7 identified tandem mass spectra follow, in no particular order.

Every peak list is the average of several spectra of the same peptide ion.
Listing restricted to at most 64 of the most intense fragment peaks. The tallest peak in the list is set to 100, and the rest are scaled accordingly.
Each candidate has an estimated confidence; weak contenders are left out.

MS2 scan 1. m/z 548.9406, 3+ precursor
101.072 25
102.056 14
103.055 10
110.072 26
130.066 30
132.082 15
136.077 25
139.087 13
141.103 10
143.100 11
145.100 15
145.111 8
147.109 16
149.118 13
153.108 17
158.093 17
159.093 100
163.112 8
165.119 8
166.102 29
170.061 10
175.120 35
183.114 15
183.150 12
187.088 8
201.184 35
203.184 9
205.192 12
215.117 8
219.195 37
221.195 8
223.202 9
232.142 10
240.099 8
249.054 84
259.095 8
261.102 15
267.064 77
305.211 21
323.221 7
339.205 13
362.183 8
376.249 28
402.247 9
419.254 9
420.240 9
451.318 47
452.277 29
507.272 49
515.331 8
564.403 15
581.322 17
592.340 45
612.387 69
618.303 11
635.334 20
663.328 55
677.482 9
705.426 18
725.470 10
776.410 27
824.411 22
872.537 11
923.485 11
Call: (+304.21)-FEQDWQGAFGR 99%
Molecular formula: C68[13C]7H105N20[15N]O21 | From protein: Fructose-6-phosphate aldolase 1 (fsaA, P78055) | Protein's organism: Escherichia coli
Fragment ions: 101.072 is immonium Q, 102.056 is immonium E, 158.093 is y1-NH3, 159.093 is immonium W, 175.120 is y1, 215.117 is y2-NH3, 232.142 is y2, 305.211 is tag ion, 362.183 is y3-NH3, 452.277 is b1, 507.272 is y5, 581.322 is b2, 618.303 is y6-NH3, 635.334 is y6, 824.411 is b4

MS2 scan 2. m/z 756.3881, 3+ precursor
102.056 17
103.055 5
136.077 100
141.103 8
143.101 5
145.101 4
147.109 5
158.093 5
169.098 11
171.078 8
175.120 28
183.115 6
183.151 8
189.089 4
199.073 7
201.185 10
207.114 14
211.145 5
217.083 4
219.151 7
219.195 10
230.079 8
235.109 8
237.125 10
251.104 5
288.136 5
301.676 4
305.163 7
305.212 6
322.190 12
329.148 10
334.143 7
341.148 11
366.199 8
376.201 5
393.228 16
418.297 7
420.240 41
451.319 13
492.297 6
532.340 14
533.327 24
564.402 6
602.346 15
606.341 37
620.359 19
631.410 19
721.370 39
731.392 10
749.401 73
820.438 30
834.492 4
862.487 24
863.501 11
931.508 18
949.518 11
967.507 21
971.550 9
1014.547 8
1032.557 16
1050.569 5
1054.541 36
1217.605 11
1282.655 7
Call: (+304.21)-DLSELSTYSFVDNVAFR 99%
Molecular formula: C95[13C]7H155N24[15N]O33 | From protein: Uncharacterized protein YciO (yciO, P0AFR4) | Protein's organism: Escherichia coli
Fragment ions: 102.056 is immonium E, 136.077 is immonium Y, 158.093 is y1-NH3, 171.078 is internal ST-H2O, 175.120 is y1, 189.089 is internal ST, 199.073 is internal SE-H2O, 207.114 is internal SF-CO, 217.083 is internal SE, 230.079 is internal DN, 235.109 is internal SF, 251.104 is internal YS, 305.163 is y2-NH3, 305.212 is tag ion, 322.190 is y2, 329.148 is internal VDN, 376.201 is y3-NH3, 393.228 is y3, 420.240 is b1, 492.297 is y4, 533.327 is b2, 602.346 is b3-H2O, 606.341 is y5, 620.359 is b3, 721.370 is y6, 731.392 is b4-H2O, 749.401 is b4, 820.438 is y7, 834.492 is a5, 862.487 is b5, 863.501 is b5 isotope, 931.508 is b6-H2O, 949.518 is b6, 967.507 is y8, 1032.557 is b7-H2O, 1050.569 is b7, 1054.541 is y9, 1217.605 is y10, 1282.655 is b9-H2O

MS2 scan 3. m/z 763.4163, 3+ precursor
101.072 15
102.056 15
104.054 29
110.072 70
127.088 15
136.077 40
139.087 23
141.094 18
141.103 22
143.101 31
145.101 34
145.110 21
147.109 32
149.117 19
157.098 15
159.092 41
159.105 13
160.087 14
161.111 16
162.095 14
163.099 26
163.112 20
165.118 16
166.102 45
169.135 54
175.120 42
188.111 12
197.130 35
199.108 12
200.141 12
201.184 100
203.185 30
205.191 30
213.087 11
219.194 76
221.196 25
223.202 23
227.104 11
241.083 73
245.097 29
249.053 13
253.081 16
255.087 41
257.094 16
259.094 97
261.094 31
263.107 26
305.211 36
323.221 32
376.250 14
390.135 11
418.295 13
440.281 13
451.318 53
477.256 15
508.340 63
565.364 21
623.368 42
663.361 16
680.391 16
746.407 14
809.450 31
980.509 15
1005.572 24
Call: (+304.21)-GDSVTFSVGNINLN(+0.98)GGK(+304.21) 85%
Molecular formula: C85[13C]14H162N26[15N]2O33
Fragment ions: 305.211 is tag ion, 451.318 is y1, 477.256 is b2, 508.340 is y2, 565.364 is y3, 663.361 is b4, 680.391 is y4, 746.407 is b5-H2O, 980.509 is b7-H2O

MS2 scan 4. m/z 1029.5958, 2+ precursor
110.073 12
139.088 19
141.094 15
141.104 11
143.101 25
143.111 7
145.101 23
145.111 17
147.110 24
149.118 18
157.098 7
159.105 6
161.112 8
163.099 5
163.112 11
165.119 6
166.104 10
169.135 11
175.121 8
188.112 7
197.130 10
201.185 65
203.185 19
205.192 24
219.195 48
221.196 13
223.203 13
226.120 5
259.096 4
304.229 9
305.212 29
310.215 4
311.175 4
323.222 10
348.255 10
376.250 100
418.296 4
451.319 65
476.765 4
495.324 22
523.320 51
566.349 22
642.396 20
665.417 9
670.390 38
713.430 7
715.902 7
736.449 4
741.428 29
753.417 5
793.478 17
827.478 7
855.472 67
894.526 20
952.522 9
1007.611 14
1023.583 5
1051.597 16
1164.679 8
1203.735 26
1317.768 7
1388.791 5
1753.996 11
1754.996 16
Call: (+304.21)-AFFANPVLTGAVDK(+304.21) 99%
Molecular formula: C82[13C]14H152N22[15N]2O25 | From protein: 2,3-bisphosphoglycerate-independent phosphoglycerate mutase (gpmI, P37689) | Protein's organism: Escherichia coli
Fragment ions: 169.135 is internal PV-CO, 197.130 is internal PV, 305.212 is tag ion, 310.215 is internal PVL, 311.175 is internal NPV, 348.255 is a1, 376.250 is b1, 451.319 is y1, 495.324 is a2, 523.320 is b2, 566.349 is y2, 642.396 is a3, 665.417 is y3, 670.390 is b3, 713.430 is a4, 736.449 is y4, 741.428 is b4, 793.478 is y5, 827.478 is a5, 855.472 is b5, 894.526 is y6, 952.522 is b6, 1007.611 is y7, 1051.597 is b7, 1164.679 is b8, 1203.735 is y9, 1317.768 is y10

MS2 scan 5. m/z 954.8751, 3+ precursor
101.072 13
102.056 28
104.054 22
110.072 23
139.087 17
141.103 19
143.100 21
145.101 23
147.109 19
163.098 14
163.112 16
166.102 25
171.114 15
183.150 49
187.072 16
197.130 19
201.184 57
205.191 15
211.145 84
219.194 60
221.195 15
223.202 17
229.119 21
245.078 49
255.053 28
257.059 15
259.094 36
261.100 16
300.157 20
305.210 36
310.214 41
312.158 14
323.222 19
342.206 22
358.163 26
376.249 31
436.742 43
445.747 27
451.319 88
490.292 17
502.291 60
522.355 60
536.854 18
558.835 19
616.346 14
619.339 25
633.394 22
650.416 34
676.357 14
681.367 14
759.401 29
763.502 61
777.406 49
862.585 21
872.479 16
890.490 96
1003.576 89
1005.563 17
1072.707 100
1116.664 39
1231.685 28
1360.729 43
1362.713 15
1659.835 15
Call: (+304.21)-ANEGTLLLDEIGEMPLVLQAK(+304.21) 99%
Molecular formula: C113[13C]14H216N30[15N]2O39S | From protein: Regulatory protein AtoC (atoC, Q06065) | Protein's organism: Escherichia coli
Fragment ions: 101.072 is immonium Q, 102.056 is immonium E, 104.054 is immonium M, 171.114 is internal IG, 183.150 is internal PL-CO, 187.072 is internal EG, 211.145 is internal PL, 229.119 is internal LD, 245.078 is internal DE, 300.157 is internal EIG, 305.210 is tag ion, 310.214 is internal PLV, 342.206 is internal LLD, 358.163 is internal LDE, 376.249 is b1, 451.319 is y1, 490.292 is b2, 522.355 is y2, 536.854 is y7++, 619.339 is b3, 633.394 is y3-NH3, 650.416 is y3, 676.357 is b4, 759.401 is b5-H2O, 763.502 is y4, 777.406 is b5, 872.479 is b6-H2O, 890.490 is b6, 1003.576 is b7, 1072.707 is y7, 1116.664 is b8, 1231.685 is b9, 1360.729 is b10

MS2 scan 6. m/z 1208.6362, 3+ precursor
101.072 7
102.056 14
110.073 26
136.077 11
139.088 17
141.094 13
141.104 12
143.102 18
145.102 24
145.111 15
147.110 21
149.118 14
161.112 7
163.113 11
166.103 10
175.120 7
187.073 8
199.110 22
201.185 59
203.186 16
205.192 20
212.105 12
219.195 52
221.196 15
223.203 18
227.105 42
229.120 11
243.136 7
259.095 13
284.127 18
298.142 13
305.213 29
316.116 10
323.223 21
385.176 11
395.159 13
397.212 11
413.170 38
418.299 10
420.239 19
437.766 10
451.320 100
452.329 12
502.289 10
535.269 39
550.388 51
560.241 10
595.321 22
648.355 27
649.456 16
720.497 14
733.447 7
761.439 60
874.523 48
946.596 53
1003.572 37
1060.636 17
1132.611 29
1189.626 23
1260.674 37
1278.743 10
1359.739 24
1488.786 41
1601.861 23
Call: (+304.21)-DDLLLEEGAVELPEGEFNAAFNPEAVVK(+304.21) 99%
Molecular formula: C149[13C]14H255N37[15N]2O53 | From protein: 3-mercaptopyruvate sulfurtransferase (sseA, P31142) | Protein's organism: Escherichia coli
Fragment ions: 102.056 is immonium E, 187.073 is internal EG, 199.110 is internal PE-CO, 212.105 is internal NP, 227.105 is internal PE, 229.120 is internal DL, 243.136 is internal LE, 259.095 is internal EE, 284.127 is internal PEG, 298.142 is internal PEA, 305.213 is tag ion, 316.116 is internal EEG, 397.212 is internal LPEG, 413.170 is internal PEGE, 420.239 is b1, 451.320 is y1, 452.329 is y1 isotope, 535.269 is b2, 550.388 is y2, 560.241 is internal PEGEF, 648.355 is b3, 649.456 is y3, 720.497 is y4, 733.447 is a4, 761.439 is b4, 874.523 is b5, 946.596 is y6, 1003.572 is b6, 1060.636 is y7, 1132.611 is b7, 1189.626 is b8, 1260.674 is b9, 1278.743 is y9, 1359.739 is b10, 1488.786 is b11, 1601.861 is b12

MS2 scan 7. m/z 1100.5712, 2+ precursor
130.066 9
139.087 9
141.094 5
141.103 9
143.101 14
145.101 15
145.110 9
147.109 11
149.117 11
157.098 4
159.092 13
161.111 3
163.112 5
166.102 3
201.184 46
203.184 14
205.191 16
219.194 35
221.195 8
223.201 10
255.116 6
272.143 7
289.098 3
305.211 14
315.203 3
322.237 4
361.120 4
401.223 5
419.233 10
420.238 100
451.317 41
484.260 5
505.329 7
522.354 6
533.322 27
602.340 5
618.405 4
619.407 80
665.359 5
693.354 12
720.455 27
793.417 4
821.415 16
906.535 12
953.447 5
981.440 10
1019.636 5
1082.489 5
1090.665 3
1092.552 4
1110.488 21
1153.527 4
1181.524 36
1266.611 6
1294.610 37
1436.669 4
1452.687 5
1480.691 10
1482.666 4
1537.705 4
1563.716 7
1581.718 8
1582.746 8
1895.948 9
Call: (+304.21)-DIC(+57.02)QC(+57.02)EALWTPAK(+304.21) 99%
Molecular formula: C82[13C]14H154N24[15N]2O28S2 | From protein: GMP synthase [glutamine-hydrolyzing] (guaA, P04079) | Protein's organism: Escherichia coli
Fragment ions: 159.092 is immonium W, 289.098 is internal C(+57.02)Q, 305.211 is tag ion, 361.120 is internal C(+57.02)EA, 401.223 is internal LWT, 420.238 is b1, 451.317 is y1, 505.329 is a2, 522.354 is y2, 533.322 is b2, 619.407 is y3, 665.359 is a3, 693.354 is b3, 720.455 is y4, 793.417 is a4, 821.415 is b4, 906.535 is y5, 953.447 is a5, 981.440 is b5, 1019.636 is y6, 1082.489 is a6, 1090.665 is y7, 1110.488 is b6, 1153.527 is a7, 1181.524 is b7, 1266.611 is a8, 1294.610 is b8, 1452.687 is a9, 1480.691 is b9, 1563.716 is b10-H2O, 1581.718 is b10, 1582.746 is b10 isotope

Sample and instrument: This sample is of Escherichia coli origin. Dissociation method: HCD.